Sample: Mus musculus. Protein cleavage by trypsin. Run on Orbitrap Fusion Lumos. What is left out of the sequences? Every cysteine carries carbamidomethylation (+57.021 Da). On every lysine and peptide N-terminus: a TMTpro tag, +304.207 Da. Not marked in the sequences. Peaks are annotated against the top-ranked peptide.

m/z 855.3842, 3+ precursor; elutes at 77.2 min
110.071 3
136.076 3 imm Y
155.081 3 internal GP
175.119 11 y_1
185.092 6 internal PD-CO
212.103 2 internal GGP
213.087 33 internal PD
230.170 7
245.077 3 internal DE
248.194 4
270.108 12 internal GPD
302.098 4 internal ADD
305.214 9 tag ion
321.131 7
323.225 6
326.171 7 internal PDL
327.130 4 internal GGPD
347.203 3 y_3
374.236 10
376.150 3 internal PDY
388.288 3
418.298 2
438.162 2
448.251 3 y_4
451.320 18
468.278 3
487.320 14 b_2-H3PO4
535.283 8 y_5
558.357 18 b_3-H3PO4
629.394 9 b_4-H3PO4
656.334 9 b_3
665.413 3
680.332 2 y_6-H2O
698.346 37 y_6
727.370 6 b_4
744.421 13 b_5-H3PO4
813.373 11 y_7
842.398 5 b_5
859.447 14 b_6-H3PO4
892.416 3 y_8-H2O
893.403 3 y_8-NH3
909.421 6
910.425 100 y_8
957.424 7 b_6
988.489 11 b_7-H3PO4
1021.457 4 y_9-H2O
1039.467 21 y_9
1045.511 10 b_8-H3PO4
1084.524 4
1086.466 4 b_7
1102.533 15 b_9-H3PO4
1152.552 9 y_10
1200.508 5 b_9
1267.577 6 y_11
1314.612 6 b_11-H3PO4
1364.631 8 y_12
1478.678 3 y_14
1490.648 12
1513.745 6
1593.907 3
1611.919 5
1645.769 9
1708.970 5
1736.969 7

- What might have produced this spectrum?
  S[+79.9663]LAADDEGGPDLEPDYSTATR
Certainty: secure

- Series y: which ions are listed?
  y1, y3, y4, y5, y6, y7, y8, y9, y10, y11, y12 and y14.